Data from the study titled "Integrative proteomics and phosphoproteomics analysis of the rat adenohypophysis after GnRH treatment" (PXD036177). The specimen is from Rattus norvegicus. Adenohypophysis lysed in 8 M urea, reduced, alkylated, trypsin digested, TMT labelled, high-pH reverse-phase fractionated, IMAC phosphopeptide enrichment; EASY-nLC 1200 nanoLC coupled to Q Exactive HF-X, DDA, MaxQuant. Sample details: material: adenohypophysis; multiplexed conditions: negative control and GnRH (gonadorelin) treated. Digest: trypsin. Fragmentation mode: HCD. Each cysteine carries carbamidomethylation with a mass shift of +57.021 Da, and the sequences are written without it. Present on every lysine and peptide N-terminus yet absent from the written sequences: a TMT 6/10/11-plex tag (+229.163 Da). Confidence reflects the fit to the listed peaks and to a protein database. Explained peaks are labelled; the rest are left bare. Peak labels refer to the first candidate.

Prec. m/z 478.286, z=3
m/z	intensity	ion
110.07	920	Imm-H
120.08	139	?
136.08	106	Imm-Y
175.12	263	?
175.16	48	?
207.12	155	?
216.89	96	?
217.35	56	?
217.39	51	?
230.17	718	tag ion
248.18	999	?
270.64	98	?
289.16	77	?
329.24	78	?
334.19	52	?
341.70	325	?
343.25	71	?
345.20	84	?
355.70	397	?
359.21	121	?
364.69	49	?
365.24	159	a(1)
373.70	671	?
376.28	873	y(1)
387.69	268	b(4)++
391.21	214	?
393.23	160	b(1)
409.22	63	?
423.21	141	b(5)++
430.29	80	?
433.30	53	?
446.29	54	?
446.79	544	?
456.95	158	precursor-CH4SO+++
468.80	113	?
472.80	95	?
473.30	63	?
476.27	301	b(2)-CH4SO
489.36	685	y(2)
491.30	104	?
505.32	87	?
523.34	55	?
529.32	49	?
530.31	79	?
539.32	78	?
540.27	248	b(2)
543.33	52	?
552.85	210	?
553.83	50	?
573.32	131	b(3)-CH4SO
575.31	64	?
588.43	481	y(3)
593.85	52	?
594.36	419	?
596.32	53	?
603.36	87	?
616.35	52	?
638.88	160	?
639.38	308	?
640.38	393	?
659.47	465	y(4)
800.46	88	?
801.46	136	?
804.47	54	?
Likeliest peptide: YM(+15.99)PHAVLK [99%]
Mods: oxidation on M2; Bond coverage: 6 of 7; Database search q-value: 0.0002; Protein: Pre-mRNA-processing-splicing factor 8 (Prpf8, G3V6H2); Location: 94-101; Protein's organism: Rattus norvegicus; Measured neutral mass: 1431.836 Da